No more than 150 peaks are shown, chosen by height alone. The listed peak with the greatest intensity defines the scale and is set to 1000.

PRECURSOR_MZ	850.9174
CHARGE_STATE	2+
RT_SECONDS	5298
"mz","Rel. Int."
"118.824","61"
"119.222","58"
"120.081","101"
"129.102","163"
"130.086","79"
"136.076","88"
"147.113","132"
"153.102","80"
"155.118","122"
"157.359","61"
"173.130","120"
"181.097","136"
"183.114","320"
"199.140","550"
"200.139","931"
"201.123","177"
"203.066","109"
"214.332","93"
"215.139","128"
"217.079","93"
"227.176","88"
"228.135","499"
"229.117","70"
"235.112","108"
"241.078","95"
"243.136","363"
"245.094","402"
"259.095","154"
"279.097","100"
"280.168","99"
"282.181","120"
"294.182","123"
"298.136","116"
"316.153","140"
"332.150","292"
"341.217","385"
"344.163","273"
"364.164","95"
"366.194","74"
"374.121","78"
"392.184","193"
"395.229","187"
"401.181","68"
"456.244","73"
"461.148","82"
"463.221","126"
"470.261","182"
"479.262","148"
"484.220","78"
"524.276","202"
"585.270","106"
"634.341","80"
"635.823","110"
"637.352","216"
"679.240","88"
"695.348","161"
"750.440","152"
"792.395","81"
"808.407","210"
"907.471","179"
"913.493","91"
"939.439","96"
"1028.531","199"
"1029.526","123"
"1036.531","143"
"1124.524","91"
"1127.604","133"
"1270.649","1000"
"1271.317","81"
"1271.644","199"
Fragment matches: y1 +K 147.113, y2 +F 294.182, y3 +T 395.229, y4 +E 524.276, y5 +I 637.352, y6 +I 750.440, y7 +Y 913.493, y8 +D 1028.531, y9 +V 1127.604, b2 +LS 201.123, b3 +D 316.153, y1-18 129.102, y1-17 130.086, b2-18 183.114, b3-18 298.136, a2 173.130, DEE internal 374.121, DYI internal 392.184, SDEE internal 461.148, imm. F 120.081, imm. Y 136.076
Best hit: LSDEEVDYIIETFK (0.99)
Formula: C77H117N15O28
Theoretical neutral mass: 1699.8192 Da
Precursor error: +0.6 ppm
Cleavages seen: 11 of 13
Protein's organism: Streptococcus pneumoniae
Observed mass: 1699.820 Da
Order not shown by the fragments: L1-S2

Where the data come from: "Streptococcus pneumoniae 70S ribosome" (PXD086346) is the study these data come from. Sampled organism(s): Streptococcus pneumoniae TIGR4. Recorded for this sample: strain: TIGR4; material: purified 70S ribosome; extract: in-gel trypsin digest, three gel slices. The protease here was trypsin. Instrument = Q Exactive HF.